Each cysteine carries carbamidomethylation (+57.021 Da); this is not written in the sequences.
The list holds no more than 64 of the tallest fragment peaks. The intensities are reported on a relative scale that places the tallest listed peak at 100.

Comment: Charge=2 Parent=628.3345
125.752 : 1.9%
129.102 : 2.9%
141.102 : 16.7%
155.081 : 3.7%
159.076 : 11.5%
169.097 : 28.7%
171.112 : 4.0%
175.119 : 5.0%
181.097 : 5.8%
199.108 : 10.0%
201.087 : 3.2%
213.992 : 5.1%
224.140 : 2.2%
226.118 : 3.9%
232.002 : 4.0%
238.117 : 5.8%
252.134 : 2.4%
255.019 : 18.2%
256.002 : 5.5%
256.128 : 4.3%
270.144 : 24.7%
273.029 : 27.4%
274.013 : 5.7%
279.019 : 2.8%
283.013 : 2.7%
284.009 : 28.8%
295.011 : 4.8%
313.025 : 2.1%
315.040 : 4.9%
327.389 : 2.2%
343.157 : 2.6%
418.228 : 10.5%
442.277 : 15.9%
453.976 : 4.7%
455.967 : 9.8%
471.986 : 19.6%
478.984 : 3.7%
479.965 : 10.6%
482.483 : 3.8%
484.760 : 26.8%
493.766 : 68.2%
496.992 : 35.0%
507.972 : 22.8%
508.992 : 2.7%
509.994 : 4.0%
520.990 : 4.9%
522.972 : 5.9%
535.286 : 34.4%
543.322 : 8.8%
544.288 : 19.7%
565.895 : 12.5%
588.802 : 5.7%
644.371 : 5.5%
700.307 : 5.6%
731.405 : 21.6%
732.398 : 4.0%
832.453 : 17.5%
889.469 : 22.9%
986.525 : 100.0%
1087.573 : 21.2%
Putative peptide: APTPGTSTTPGLR, high
PTMs: none
Chemical formula: C53H90N16O19
Calculated mass: 1254.6568 Da
Precursor error: -1.9 ppm
Bond coverage: 9 of 12
Protein: Transducin-like enhancer protein 3 (TLE3, Q04726)
Position in protein: 326-338
Neutral mass: 1254.654 Da
Order not shown by the fragments: A1-P2, P10-L12
Identified fragments:
125.752 : 1.9% [?]
129.102 : 2.9% [?]
141.102 : 16.7% [a2]
155.081 : 3.7% [internal-PG]
159.076 : 11.5% [internal-GT]
169.097 : 28.7% [b2]
171.112 : 4.0% [internal-GL]
175.119 : 5.0% [y1]
181.097 : 5.8% [internal-PT-H2O]
199.108 : 10.0% [internal-PT]
201.087 : 3.2% [?]
213.992 : 5.1% [?]
224.140 : 2.2% [?]
226.118 : 3.9% [?]
232.002 : 4.0% [?]
238.117 : 5.8% [internal-TPG-H2O]
252.134 : 2.4% [b3-H2O]
255.019 : 18.2% [?]
256.002 : 5.5% [?]
256.128 : 4.3% [internal-TPG]
270.144 : 24.7% [b3]
273.029 : 27.4% [?]
274.013 : 5.7% [?]
279.019 : 2.8% [?]
283.013 : 2.7% [?]
284.009 : 28.8% [?]
295.011 : 4.8% [?]
313.025 : 2.1% [?]
315.040 : 4.9% [?]
327.389 : 2.2% [?]
343.157 : 2.6% [?]
418.228 : 10.5% [?]
442.277 : 15.9% [y4]
453.976 : 4.7% [?]
455.967 : 9.8% [?]
471.986 : 19.6% [?]
478.984 : 3.7% [?]
479.965 : 10.6% [?]
482.483 : 3.8% [?]
484.760 : 26.8% [y10-H2O++]
493.766 : 68.2% [y10++]
496.992 : 35.0% [?]
507.972 : 22.8% [?]
508.992 : 2.7% [?]
509.994 : 4.0% [?]
520.990 : 4.9% [?]
522.972 : 5.9% [?]
535.286 : 34.4% [y11-H2O++]
543.322 : 8.8% [y5]
544.288 : 19.7% [y11++]
565.895 : 12.5% [?]
588.802 : 5.7% [?]
644.371 : 5.5% [y6]
700.307 : 5.6% [?]
731.405 : 21.6% [y7]
732.398 : 4.0% [?]
832.453 : 17.5% [y8]
889.469 : 22.9% [y9]
986.525 : 100.0% [y10]
1087.573 : 21.2% [y11]

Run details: The sample was sourced from Homo sapiens. Fragmentation was done with HCD.